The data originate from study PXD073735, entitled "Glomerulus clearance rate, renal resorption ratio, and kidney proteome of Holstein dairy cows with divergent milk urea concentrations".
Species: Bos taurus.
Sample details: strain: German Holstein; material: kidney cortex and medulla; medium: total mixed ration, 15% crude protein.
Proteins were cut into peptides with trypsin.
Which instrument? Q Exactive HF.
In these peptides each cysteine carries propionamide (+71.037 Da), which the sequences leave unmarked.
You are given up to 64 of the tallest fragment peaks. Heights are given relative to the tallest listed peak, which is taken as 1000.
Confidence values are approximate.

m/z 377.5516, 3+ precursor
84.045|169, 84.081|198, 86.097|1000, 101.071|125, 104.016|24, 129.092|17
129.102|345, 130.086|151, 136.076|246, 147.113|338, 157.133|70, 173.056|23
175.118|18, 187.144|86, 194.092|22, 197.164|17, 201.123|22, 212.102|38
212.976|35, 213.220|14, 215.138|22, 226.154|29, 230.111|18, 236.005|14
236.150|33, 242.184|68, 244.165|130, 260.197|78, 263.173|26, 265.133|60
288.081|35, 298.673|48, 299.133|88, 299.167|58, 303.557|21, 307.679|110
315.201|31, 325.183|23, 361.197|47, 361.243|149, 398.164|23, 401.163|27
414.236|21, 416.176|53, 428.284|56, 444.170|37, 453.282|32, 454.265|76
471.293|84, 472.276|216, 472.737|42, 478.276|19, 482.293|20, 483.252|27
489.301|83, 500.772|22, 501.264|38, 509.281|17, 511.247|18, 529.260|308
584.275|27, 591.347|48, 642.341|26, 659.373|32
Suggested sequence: LKGDDLQTIK (almost certain)
Mods: none
Elemental formula: C49H87N13O17
Monoisotopic mass: 1129.6343 Da
Share of listed intensity explained: 71%
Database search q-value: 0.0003
Explained peaks: 84.045 is imm Q-NH3; 84.081 is imm K-NH3; 86.097 is imm L/I; 101.071 is imm Q; 129.102 is y1-H2O; 130.086 is y1-NH3; 147.113 is y1; 173.056 is internal GD; 187.144 is internal TI-CO; 212.102 is internal QT-H2O; 215.138 is internal TI; 230.111 is internal QT; 236.150 is y4-H2O++; 242.184 is b2; 260.197 is y2; 265.133 is b5++; 288.081 is internal GDD; 361.243 is y3; 401.163 is internal GDDL; 414.236 is b4; 416.176 is internal KGDD; 471.293 is y4-H2O; 472.276 is y4-NH3; 489.301 is y4; 500.772 is y9-NH3++; 501.264 is a5; 509.281 is y9++; 511.247 is b5-H2O; 529.260 is b5; 642.341 is b6